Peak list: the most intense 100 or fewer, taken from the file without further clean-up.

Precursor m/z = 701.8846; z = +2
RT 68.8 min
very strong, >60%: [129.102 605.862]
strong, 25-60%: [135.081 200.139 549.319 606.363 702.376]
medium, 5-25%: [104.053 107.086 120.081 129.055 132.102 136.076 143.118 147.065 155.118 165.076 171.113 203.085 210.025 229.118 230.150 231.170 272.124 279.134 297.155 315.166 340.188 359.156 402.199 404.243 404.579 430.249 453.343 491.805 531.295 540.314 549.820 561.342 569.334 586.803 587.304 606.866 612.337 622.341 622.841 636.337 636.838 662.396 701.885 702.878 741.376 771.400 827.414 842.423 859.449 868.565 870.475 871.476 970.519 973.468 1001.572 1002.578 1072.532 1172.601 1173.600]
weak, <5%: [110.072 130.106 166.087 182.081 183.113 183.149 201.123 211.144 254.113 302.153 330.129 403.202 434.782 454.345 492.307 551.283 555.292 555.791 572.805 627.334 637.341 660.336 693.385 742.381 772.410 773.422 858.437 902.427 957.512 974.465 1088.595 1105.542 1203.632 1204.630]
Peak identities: 104.053 (immonium M), 132.102 (y1), 183.113 (b2-NH3), 200.139 (b2), 231.170 (y2), 297.155 (b3-H2O), 302.153 (MAV internal), 315.166 (b3), 340.188 (PLE internal), 402.199 (b4), 403.202 (b4 isotope), 430.249 (KMAV internal), 551.283 (b10++), 561.342 (y5), 586.803 (b11++), 587.304 (b11++ isotope), 612.337 (b6), 627.334 (b12-H2O++), 636.337 (b12++), 636.838 (b12++ isotope), 637.341 (b12++ 2nd isotope), 662.396 (y6), 701.885 (prec++), 741.376 (b7), 742.381 (b7 isotope), 773.422 (y7-H2O), 842.423 (b8), 970.519 (b9), 1001.572 (y9), 1002.578 (y9 isotope), 1088.595 (y10), 1172.601 (b11), 1173.600 (b11 isotope), 1203.632 (y11), 1204.630 (y11 isotope)
Sequences that fit:
  AKDSPLETKMAVL (almost certain, 99%)
PTMs: none
Molecular formula: C61H107N15O20S
Theoretical neutral mass: 1401.7538 Da
Precursor mass error: +0.6 ppm
Bonds covered: 10 of 12
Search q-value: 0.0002
Protein: DNA-dependent protein kinase catalytic subunit (PRKDC, P78527)
Protein positions: 1634-1646
Measured neutral mass: 1401.755 Da

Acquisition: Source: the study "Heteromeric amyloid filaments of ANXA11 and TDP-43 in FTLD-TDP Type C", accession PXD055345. Sample: Homo sapiens. Sample conditions: material: prefrontal cortex, sarkosyl-insoluble filament extract; clinical group: FTLD-TDP type C; extract: sarkosyl-insoluble, chymotrypsin digest; fraction: 3. Enzyme: chymotrypsin. The instrument in this experiment was Q Exactive Plus; ions were fragmented by HCD.